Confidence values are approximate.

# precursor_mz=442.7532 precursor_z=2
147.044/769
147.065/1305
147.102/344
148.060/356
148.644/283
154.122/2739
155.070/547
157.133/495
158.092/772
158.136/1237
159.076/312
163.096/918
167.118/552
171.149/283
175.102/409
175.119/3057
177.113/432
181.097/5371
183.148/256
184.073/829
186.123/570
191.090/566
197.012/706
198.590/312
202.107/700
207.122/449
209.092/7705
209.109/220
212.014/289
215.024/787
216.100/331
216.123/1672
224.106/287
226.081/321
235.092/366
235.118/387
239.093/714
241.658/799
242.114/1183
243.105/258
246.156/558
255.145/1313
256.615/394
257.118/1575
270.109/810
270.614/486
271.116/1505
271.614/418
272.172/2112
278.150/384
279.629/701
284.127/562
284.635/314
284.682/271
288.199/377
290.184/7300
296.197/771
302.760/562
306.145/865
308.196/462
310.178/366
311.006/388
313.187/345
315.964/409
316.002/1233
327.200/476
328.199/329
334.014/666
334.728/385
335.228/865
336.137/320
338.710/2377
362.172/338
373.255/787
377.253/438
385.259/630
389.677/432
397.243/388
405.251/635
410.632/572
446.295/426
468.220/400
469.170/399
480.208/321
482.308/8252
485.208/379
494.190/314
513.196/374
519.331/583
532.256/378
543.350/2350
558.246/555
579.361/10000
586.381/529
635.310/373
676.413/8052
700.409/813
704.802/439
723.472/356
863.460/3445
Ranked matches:
- (-17.03)-QPPPPLPR (very strong, 99%)
Formula: C42H65N11O10; Precursor error: +0.3 ppm; Share of listed intensity explained: 53%; Backbone bonds with an ion: 6 of 7; Residues the ladder does not order: Q1-P2
Interpreted peaks: 175.12 y1+; 272.17 y2+; 385.26 y3+; 482.31 y4+; 241.66 y4++; 579.36 y5+; 290.18 y5++; 676.41 y6+; 338.71 y6++; 209.09 b2+; 306.15 b3+; 158.09 y1-NH3+; 255.15 y2-NH3+; 181.10 a2+; 278.15 a3+; 308.20 int PPL; 405.25 int PPPL

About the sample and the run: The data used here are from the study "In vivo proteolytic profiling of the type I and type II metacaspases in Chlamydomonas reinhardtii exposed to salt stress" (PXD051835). The sample was obtained from Chlamydomonas reinhardtii. Proteins were subjected to digestion with trypsin. Instrument = Q Exactive HF; fragmentation = HCD.